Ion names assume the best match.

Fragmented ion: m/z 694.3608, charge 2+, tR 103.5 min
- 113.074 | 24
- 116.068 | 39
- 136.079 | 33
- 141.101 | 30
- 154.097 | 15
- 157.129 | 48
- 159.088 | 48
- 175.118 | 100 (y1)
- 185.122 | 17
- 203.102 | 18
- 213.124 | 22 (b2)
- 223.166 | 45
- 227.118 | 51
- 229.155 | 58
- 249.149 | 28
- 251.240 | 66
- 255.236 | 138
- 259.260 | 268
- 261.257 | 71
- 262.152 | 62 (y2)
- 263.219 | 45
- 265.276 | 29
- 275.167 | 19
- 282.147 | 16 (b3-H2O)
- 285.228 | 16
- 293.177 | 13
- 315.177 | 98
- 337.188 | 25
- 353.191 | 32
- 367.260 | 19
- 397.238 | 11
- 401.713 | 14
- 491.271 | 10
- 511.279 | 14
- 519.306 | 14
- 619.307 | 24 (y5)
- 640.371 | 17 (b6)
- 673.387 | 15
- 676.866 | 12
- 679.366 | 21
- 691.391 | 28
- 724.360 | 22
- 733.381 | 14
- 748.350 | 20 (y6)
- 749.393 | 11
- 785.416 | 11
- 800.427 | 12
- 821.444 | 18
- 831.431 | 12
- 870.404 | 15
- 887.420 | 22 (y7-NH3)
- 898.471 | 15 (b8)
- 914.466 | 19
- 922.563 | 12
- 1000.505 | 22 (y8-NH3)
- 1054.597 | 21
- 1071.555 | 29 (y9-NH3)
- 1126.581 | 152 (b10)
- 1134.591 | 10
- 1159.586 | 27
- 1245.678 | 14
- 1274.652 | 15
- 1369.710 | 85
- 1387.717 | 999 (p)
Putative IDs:
1) (+42.01)-AVSALREELDSR [firm]
Mods: acetylation on the N-terminus | Calculated monoisotopic mass: 1386.7103 Da | Bonds covered: 6 of 11 | From protein: Vacuolar ATPase assembly protein VMA22 (Ccdc115, G3HXE0) | Protein's organism: Cricetulus griseus | Observed mass: 1386.707 Da

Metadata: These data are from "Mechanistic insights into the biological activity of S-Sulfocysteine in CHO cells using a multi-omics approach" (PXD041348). Species of origin: Cricetulus griseus. Conditions of this sample: run type: fraction series; strain: CHO-K1 GS; material: cells; extract: tryptic peptides, high pH reversed-phase fraction; fraction: fraction 1. Digested with trypsin. Analysis was carried out on timsTOF Pro.